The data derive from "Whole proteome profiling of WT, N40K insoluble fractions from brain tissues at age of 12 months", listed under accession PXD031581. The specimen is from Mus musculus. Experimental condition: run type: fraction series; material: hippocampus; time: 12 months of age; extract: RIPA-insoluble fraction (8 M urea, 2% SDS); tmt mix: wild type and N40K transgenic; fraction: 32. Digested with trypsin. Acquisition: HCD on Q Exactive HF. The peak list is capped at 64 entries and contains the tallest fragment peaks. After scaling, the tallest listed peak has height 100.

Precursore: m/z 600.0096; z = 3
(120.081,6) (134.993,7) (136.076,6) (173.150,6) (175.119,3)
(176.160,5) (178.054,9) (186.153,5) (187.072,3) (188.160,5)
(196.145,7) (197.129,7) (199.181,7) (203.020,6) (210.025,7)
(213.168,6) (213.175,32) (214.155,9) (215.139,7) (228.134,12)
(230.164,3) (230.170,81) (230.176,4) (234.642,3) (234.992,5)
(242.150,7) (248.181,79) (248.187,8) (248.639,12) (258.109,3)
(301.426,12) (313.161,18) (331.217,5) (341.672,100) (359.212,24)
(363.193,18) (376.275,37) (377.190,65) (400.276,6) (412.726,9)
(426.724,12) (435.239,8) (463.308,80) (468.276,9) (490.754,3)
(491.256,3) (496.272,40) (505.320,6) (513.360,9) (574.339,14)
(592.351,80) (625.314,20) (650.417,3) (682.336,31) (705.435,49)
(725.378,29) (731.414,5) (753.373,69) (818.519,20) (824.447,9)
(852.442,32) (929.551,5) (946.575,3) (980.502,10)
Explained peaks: 187.07 int(EG), 214.16 int(QL-28), 228.13 int(VQ), 230.17 intact tag, 242.15 int(QL), 248.64 b2^2, 258.11 int(EGA), 313.16 b3^2, 331.22 a1, 341.67 b4^2, 359.21 b1, 376.28 y1, 377.19 b5^2, 426.72 b6^2, 463.31 y2, 468.28 a2, 490.75 b7^2, 491.26 b7^2 13C, 496.27 b2, 574.34 y3-18, 592.35 y3, 625.31 b3, 682.34 b4, 705.44 y4, 725.38 a5, 753.37 b5, 818.52 y5, 824.45 a6, 852.44 b6, 929.55 y6-17, 946.58 y6, 980.50 b7
Sequence: (+229.16)-EHEGAVQLLESK(+229.16), probability 99%
Calculated mass: 1797.0038 Da
Error: +1.8 ppm
Share of listed intensity explained: 74%
Bond coverage: 11 of 11
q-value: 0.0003
From protein: RIMS-binding protein 2 (Rimbp2, Q80U40)
Neutral mass: 1797.007 Da